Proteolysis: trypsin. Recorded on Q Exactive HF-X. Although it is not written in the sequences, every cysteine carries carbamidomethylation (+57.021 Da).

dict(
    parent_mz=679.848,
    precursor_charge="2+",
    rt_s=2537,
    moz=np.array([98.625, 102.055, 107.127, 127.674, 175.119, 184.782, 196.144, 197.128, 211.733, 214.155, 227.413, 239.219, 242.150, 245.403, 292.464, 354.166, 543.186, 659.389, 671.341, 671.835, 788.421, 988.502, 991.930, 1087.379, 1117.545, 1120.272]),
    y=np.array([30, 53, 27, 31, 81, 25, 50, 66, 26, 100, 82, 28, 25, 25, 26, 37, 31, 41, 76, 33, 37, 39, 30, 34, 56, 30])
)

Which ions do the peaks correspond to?
a2	214.155
y1	175.119
parent-NH3++	671.341
y9	1117.545
imm(E)	102.055
y5	659.389
y8	988.502
b3-NH3	354.166
y6	788.421
b2	242.150

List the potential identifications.
* QLEEAENELKR: 99%

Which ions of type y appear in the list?
y1, y5, y6, y8 and y9.